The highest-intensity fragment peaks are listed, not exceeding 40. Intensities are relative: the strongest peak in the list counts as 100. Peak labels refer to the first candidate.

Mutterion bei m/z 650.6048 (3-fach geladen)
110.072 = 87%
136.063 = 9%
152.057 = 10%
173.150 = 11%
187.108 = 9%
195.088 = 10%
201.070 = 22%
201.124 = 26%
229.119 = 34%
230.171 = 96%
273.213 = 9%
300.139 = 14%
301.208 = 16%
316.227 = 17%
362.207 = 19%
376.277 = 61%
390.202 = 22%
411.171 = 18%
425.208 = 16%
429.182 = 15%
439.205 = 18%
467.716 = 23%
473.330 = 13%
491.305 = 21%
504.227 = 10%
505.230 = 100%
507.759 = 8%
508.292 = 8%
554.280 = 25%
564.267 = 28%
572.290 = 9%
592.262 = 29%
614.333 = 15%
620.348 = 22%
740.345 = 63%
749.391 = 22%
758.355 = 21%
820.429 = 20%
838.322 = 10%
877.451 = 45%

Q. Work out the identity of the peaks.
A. H immonium at 110.072; whole tag at 230.171; a_1 at 273.213; b_1 at 301.208; y_1 at 376.277; y_10^3 at 439.205; y_2 at 491.305; y_7^2 at 507.759; y_3 at 620.348; y_4 at 749.391; y_5 at 820.429; b_6-98 at 838.322; y_6 at 877.451

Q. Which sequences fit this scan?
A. [TMT6plex]-AS[Phospho]S[Phospho]DADHGAEEDK[TMT6plex]
Certainty: 99%
Other contenders: none in contention